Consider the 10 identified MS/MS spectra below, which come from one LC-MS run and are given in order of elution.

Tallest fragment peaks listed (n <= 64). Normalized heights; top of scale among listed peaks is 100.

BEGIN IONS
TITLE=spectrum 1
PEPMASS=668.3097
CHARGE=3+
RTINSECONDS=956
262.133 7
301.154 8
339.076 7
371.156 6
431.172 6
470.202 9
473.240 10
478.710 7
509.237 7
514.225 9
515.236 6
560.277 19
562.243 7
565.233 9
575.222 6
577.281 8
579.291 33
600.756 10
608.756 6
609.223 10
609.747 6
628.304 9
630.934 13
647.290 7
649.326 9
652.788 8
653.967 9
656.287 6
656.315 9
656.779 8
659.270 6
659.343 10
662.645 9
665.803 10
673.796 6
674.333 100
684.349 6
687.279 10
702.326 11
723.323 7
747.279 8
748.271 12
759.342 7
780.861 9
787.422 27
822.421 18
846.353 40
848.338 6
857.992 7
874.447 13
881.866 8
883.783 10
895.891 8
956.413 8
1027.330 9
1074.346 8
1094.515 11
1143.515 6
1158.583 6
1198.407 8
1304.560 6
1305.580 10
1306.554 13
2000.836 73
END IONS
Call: SEDKN[Deamidated]GDVPDASLPESVDK
Estimated probability: 85%
Other possibilities: none in contention
Modified residues: deamidation on N5; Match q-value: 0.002; Neutral mass: 2001.907 Da
Interpreted peaks:
674.333: y6
846.353: b8
579.291: y11++
787.422: y7
874.447: y8
473.240: y9++
656.315: y6-H2O
662.645: precursor-NH3+++
565.233: b11++
747.279: b7
577.281: y5
656.779: b13-NH3++
575.222: b5
656.287: b13-H2O++
371.156: internal PDAS
608.756: b12++

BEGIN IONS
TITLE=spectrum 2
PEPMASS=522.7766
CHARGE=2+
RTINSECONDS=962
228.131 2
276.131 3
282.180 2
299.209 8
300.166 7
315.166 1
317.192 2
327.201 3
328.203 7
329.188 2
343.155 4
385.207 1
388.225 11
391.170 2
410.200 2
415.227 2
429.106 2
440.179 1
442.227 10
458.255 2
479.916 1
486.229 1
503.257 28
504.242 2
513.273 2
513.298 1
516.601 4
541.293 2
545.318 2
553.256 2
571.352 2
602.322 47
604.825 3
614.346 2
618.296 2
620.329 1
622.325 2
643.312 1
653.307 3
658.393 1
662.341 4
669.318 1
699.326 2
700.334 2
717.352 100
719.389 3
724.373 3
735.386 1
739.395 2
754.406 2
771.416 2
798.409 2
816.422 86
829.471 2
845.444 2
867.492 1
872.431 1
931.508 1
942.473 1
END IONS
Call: GGIVDVDAAAR isolated at M+1
Estimated probability: 99%
Other possibilities: none in contention
Modified residues: none; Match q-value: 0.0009; Neutral mass: 1043.539 Da (M+1 peak)
Interpreted peaks:
717.352: y7
816.422: y8
602.322: y6
503.257: y5
388.225: y4
442.227: b5
300.166: y3-NH3
327.201: b4
228.131: b3
700.334: y7-NH3
317.192: y3
798.409: b9
513.273: precursor-H2O++
541.293: b6
699.326: y7-H2O
385.207: internal GIVD
513.298: a6
486.229: y5-NH3

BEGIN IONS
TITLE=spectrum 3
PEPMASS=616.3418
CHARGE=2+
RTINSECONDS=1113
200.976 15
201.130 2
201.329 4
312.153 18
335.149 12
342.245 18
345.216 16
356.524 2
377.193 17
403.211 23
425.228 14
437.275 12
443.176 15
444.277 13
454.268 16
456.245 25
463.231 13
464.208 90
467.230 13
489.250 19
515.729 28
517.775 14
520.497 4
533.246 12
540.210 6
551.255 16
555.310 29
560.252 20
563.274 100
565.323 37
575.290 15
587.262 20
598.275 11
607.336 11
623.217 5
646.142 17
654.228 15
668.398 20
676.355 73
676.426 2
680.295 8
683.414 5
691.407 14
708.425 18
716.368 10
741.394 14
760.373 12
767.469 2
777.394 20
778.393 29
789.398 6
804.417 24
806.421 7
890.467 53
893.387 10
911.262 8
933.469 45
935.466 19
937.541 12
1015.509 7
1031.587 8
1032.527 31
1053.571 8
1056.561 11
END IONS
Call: VVVEQIVSSDR isolated at M+1
Estimated probability: 99%
Other possibilities: none in contention
Modified residues: none; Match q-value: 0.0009; Neutral mass: 1230.669 Da (M+1 peak)
Interpreted peaks:
563.274: y5
464.208: y4
676.355: y6
933.469: y8
1032.527: y9
555.310: b5
456.245: internal VVEQ
804.417: y7
668.398: b6
467.230: y8++
607.336: precursor-NH3++
1056.561: b10
1015.509: y9-NH3
767.469: b7

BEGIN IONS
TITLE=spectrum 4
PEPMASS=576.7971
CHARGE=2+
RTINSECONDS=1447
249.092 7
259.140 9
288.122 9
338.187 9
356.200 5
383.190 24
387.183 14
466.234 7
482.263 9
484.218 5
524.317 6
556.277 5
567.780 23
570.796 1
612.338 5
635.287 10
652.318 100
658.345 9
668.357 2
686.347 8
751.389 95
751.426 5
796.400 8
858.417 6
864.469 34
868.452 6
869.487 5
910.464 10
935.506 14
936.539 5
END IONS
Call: ESAIVWQYR isolated at M+1
Estimated probability: 99%
Other possibilities: none in contention
Modified residues: none; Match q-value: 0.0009; Neutral mass: 1151.580 Da (M+1 peak)
Interpreted peaks:
652.318: y4
751.389: y5
864.469: y6
383.190: b4-H2O
567.780: precursor-NH3++
935.506: y7
635.287: y4-NH3
338.187: y2
482.263: b5-H2O
288.122: b3
686.347: b6
796.400: b7-H2O
466.234: y3

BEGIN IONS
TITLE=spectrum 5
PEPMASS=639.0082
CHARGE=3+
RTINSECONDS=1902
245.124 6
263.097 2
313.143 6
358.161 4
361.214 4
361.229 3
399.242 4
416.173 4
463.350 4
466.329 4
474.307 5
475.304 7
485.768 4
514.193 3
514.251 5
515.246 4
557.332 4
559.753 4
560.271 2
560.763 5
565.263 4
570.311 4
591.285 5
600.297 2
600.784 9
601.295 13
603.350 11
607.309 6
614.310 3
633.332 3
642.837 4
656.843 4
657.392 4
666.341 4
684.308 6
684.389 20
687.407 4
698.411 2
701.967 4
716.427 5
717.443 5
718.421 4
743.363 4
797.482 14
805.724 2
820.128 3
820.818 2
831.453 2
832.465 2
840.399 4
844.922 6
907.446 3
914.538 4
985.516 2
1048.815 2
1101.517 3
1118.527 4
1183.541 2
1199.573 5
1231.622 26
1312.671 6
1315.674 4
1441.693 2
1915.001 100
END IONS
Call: VKDELVLDGN[Deamidated]DIELVSR
Estimated probability: 85%
Other possibilities: none in contention
Modified residues: deamidation on N10; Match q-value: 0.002; Neutral mass: 1914.003 Da
Interpreted peaks:
1915.001: precursor
1231.622: y11
684.389: b6
797.482: b7
603.350: y5
607.309: y11-H2O++
1312.671: b12
245.124: y2-NH3
474.307: y4
716.427: y6
591.285: b11-H2O++
1199.573: b11
399.242: b7++
656.843: b12++
1118.527: y10
358.161: internal DEL
361.214: y3
633.332: precursor-NH3+++
1101.517: y10-NH3
1441.693: b13
698.411: y6-H2O
600.297: b11++
831.453: y7

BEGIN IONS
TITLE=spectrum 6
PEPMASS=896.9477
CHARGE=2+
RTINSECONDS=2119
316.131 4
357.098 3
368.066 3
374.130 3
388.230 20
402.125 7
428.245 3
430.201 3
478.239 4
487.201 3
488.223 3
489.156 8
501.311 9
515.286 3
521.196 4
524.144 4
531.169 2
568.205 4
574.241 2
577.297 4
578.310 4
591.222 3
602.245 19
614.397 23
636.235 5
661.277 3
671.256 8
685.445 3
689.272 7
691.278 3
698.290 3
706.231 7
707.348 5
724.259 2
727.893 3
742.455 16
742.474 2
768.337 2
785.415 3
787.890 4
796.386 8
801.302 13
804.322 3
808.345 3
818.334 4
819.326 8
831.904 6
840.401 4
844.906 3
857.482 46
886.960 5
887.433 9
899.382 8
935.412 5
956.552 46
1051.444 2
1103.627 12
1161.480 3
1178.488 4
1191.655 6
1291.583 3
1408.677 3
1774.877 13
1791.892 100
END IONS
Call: LSNDGDSFVDGAIIAAAR isolated at M+1
Estimated probability: 99%
Other possibilities: none in contention
Modified residues: none; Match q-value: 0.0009; Neutral mass: 1791.881 Da (M+1 peak)
Interpreted peaks:
1791.892: precursor
857.482: y9
956.552: y10
614.397: y6
388.230: y4
602.245: b6
742.455: y8
1103.627: y11
501.311: y5
887.433: precursor-H2O++
671.256: b7-H2O
796.386: y16++
819.326: b8-NH3
402.125: internal NDGD
689.272: b7
935.412: b9
818.334: b8-H2O
1178.488: b12
787.890: y16-NH3++
1161.480: b12-NH3
430.201: b4
374.130: internal SNDG
1291.583: b13
661.277: a7
685.445: y7

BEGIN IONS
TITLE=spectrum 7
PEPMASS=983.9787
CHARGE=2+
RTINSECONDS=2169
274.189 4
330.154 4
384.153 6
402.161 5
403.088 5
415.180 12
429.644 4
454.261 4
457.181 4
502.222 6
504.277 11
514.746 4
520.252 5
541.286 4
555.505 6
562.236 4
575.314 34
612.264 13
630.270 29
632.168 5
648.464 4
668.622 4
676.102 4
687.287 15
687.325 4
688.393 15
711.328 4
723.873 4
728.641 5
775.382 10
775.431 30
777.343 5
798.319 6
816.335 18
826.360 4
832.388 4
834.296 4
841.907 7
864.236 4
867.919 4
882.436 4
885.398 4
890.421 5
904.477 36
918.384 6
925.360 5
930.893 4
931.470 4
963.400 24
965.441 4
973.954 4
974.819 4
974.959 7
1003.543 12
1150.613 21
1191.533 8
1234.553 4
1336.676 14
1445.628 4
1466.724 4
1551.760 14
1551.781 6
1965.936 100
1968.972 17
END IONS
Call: ADVESQGEFVESLATEVR isolated at M+1
Estimated probability: 99%
Other possibilities: none in contention
Modified residues: none; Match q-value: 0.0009; Neutral mass: 1965.943 Da (M+1 peak)
Interpreted peaks:
1965.936: precursor
904.477: y8
575.314: y5
775.431: y7
630.270: b6
963.400: b9
1150.613: y10
816.335: b8
688.393: y6
687.287: b7
1336.676: y12
1551.760: y14
612.264: b6-H2O
415.180: b4
1003.543: y9
504.277: y4
1191.533: b11
974.959: precursor-NH3++
798.319: b8-H2O
502.222: b5
402.161: internal ESQG
832.388: y15-NH3++
274.189: y2
723.873: y13-H2O++
1445.628: b14-NH3

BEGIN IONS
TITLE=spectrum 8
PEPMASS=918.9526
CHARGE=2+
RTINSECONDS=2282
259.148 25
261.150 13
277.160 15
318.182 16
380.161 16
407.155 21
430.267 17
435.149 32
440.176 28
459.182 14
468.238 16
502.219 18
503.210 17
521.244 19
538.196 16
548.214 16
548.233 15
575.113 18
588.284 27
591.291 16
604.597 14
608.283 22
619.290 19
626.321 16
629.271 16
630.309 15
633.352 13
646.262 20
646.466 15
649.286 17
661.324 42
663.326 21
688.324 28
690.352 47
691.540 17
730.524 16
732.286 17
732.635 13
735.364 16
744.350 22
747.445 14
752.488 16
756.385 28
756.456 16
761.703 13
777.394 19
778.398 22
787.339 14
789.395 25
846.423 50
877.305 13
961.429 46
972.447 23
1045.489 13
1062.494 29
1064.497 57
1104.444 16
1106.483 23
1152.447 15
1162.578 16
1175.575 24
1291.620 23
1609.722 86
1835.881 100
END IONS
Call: IIFGDDITDGGIDDLEK isolated at M+1
Estimated probability: 90%
Other possibilities: none in contention
Modified residues: none; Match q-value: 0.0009; Neutral mass: 1835.891 Da (M+1 peak)
Interpreted peaks:
1835.881: precursor
1609.722: y15
846.423: y8
961.429: y9
661.324: b6
435.149: internal FGDD
1062.494: y10
756.385: b7-H2O
588.284: y11++
789.395: y7
1175.575: y11
619.290: y5
318.182: internal IFG

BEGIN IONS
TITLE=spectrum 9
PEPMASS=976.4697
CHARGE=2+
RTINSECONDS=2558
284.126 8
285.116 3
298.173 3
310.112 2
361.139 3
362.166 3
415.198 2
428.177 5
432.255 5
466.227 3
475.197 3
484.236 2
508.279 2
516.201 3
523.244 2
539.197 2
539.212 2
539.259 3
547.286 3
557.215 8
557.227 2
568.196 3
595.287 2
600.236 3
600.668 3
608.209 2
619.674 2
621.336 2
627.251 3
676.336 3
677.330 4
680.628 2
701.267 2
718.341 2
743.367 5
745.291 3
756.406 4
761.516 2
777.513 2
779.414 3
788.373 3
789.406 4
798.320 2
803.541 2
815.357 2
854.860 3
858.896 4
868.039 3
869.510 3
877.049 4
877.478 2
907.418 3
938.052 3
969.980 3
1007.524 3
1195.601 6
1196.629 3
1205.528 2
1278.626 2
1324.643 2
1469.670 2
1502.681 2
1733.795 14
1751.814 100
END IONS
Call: SLPADGSESTAFIEDWVK
Estimated probability: 99%
Other possibilities: none in contention
Modified residues: none; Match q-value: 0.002; Neutral mass: 1950.925 Da; Cleavage: one end was not made by the enzyme
Interpreted peaks:
1751.814: y16
1733.795: y16-H2O
284.126: internal PAD
1195.601: y10
432.255: y3
428.177: internal PADGS
789.406: y6
298.173: b3
676.336: y5
1007.524: y8
547.286: y4
466.227: b5-H2O
523.244: b6-H2O
1502.681: b15-H2O
1324.643: y11
484.236: b5

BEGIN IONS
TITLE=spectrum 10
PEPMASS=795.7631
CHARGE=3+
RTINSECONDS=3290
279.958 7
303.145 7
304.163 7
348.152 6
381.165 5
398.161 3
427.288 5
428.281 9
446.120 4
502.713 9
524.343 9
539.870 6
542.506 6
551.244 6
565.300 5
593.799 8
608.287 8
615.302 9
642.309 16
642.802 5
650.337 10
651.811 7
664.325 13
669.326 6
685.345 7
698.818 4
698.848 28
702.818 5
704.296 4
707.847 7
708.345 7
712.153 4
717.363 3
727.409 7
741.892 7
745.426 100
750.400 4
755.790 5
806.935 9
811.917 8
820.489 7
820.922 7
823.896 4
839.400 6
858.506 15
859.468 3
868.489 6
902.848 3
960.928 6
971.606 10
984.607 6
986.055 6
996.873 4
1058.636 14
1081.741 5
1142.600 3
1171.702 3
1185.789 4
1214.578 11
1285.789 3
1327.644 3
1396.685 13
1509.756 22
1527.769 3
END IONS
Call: KDGDPVGYGDPLISILPSFPGIK
Estimated probability: 90%
Other possibilities: none in contention
Modified residues: none; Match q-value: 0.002; Neutral mass: 2384.267 Da; Cleavage: one end was not made by the enzyme
Interpreted peaks:
745.426: y7
698.848: b14-H2O++
1509.756: b15-H2O
858.506: y8
1058.636: y10
1396.685: b14-H2O
664.325: b13++
1214.578: b12
971.606: y9
524.343: internal PLISI
502.713: b10++
811.917: b16-H2O++
708.345: b14++ isotope
727.409: y7-H2O
820.922: b16++
707.847: b14++
551.244: b11++
669.326: b7
427.288: internal LISI
1171.702: y11
1327.644: b13
1527.769: b15
398.161: b4-H2O

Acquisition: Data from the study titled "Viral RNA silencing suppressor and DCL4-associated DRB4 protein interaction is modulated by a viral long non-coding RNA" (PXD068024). The sample derives from Nicotiana benthamiana. Sample conditions: material: leaf; treatment: TurboID-EYFP-p14 (bait); extract: streptavidin enrichment of biotinylated proteins; dose: 200 µM biotin; time: 40 h post-infiltration plus 6 h biotin; method: timsTOF Pro 2, DDA. The proteins were cleaved with trypsin.